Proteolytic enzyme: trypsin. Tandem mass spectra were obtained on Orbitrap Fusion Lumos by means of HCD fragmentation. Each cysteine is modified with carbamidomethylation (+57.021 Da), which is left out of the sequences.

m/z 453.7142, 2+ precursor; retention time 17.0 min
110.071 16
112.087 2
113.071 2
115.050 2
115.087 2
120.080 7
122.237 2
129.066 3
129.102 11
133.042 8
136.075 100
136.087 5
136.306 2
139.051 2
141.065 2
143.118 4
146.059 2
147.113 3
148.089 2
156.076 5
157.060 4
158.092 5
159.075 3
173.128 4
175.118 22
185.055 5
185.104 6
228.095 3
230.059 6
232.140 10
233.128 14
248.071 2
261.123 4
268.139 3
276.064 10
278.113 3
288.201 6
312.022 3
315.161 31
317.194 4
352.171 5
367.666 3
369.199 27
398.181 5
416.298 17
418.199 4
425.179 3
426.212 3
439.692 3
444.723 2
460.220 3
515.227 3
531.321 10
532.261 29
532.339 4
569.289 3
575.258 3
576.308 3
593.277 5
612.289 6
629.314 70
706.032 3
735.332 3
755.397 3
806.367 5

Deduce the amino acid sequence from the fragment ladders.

The precursor ion (m/z 453.7142, charge 2+) has a neutral mass of 905.414 Da.

y series, read from the C-terminus, starting from water plus a proton (19.018):
y1 175.118: +156.100 = R
y2 232.140: +57.022 = G
y3 369.199: +137.059 = H
y4 532.261: +163.062 = Y
y5 629.314: +97.053 = P
How far from the last y ion to MH+? 277.11 = possibly N + Y (order not shown)

b series, reading in from the N-terminus, initial value a proton (1.007):
b ion 115.050: +114.043 = tentatively N, or G + G
b ion 278.113: +163.063 = Y

These singly charged ions give only part of the sequence: {114.043}YPYHGR.

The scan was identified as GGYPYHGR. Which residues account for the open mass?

114.043 = GG (calculated 114.043)
Whole peptide: calculated 905.414 Da, measured 905.414.

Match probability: 99%
Peak annotations:
- 110.071: imm H
- 112.087: imm R-NH3
- 115.050: b2
- 136.075: imm Y
- 158.092: y1-NH3
- 175.118: y1
- 232.140: y2
- 233.128: int YP-CO
- 261.123: int YP
- 278.113: b3
- 315.161: y5++
- 352.171: y3-NH3
- 369.199: y3
- 398.181: int PYH
- 532.261: y4
- 612.289: y5-NH3
- 629.314: y5